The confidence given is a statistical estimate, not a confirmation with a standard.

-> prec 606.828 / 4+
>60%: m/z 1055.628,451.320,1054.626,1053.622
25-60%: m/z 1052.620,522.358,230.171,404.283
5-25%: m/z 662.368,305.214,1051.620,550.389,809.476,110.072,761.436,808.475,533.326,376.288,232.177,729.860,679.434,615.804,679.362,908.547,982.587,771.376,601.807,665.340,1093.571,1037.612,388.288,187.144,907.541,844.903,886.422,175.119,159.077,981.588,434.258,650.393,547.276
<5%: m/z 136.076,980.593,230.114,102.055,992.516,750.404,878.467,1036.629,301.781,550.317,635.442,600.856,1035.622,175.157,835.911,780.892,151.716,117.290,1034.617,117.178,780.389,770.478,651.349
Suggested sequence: [TMTpro]-ESTGAGANTHVETETLAK[TMTpro] [very strong, 99%]
Elemental formula: C90[13C]14H172N24[15N]4O37
Precursor neutral mass: 2423.283 Da
Residues the ladder does not order: S2-G4, G6-A7, T9-H10
Ion assignments: Imm-E = 102.055 | Imm-H = 110.072 | internal-TGA = 230.114 | cleaved tag = 305.214 | b1 = 434.258 | y1 = 451.320 | y2 = 522.358 | b10++ = 615.804 | y3 = 635.442 | b11++ = 665.340 | b4 = 679.362 | b12++ = 729.860 | b5 = 750.404 | b13-H2O++ = 771.376 | b13++ = 780.389 | b13++ isotope = 780.892 | b14-H2O++ = 835.911 | b14++ = 844.903 | b7 = 878.467 | b15-H2O++ = 886.422 | b8 = 992.516

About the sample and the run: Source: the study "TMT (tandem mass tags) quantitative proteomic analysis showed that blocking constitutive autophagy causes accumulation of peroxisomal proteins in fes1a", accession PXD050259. The sample was prepared from Arabidopsis thaliana. Recorded for this sample: material: seedlings; medium: MS solid medium. Digested with trypsin. MS2 spectra: HCD, acquired on Q Exactive HF.